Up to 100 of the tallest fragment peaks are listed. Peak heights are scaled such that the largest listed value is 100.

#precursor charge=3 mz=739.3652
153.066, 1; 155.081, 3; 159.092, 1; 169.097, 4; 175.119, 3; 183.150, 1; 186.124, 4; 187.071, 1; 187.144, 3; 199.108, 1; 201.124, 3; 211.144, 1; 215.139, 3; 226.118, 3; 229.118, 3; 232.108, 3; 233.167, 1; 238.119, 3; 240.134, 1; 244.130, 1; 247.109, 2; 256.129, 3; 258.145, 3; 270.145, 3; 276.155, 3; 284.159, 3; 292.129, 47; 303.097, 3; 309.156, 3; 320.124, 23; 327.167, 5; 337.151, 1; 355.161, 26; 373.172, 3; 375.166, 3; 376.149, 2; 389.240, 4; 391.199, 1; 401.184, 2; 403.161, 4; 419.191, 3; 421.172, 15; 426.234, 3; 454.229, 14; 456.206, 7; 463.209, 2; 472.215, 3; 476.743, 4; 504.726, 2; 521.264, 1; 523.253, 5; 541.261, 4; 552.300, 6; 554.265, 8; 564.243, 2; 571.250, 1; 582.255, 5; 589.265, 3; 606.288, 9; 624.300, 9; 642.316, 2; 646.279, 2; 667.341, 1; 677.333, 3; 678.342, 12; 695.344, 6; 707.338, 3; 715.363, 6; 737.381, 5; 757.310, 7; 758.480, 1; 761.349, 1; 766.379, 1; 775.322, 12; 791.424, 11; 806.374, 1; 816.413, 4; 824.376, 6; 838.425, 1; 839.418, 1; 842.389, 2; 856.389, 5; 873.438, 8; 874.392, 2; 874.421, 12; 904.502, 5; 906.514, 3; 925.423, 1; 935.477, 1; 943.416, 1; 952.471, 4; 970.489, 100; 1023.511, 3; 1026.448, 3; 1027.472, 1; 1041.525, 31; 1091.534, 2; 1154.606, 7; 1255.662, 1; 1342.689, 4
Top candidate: [Carbamidomethyl]-DFTPAGEVSTIAPGTYYLEK
Match confidence: leaning
Precursor neutral mass: 2215.074 Da
Ion assignments:
276.155 y2
389.240 y3
552.300 y4
715.363 y5
816.413 y6
873.438 y7
970.489 y8
1041.525 y9
521.264 y9^2+
1154.606 y10
1255.662 y11
1342.689 y12
320.124 b2
421.172 b3
589.265 b5
646.279 b6
775.322 b7
874.392 b8
258.145 y2-H2O
952.471 y8-H2O
476.743 y8-H2O^2+
1023.511 y9-H2O
403.161 b3-H2O
571.250 b5-H2O
757.310 b7-H2O
856.389 b8-H2O
943.416 b9-H2O
292.129 a2
155.081 internal PG
169.097 internal PA
187.071 internal GE
187.144 internal TI-CO
199.108 internal TP
201.124 internal EV-CO
215.139 internal TI
226.118 internal PAG
229.118 internal EV
238.119 internal PGT-H2O
256.129 internal PGT
270.145 internal TPA
327.167 internal TPAG
355.161 internal PAGE
373.172 internal GEVS
419.191 internal PGTY
454.229 internal PAGEV
541.261 internal TYYL
582.255 internal PGTYY
695.344 internal PGTYYL

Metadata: The sample derives from Verticillium dahliae JR2. Experimental condition: strain: JR2; material: mycelium; medium: simulated xylem medium; time: 2 days; extract: GFP pull-down eluate. The proteins had been digested by trypsin. Analysis was carried out on Q Exactive HF. Note that fragments of known charge are reported as if singly charged.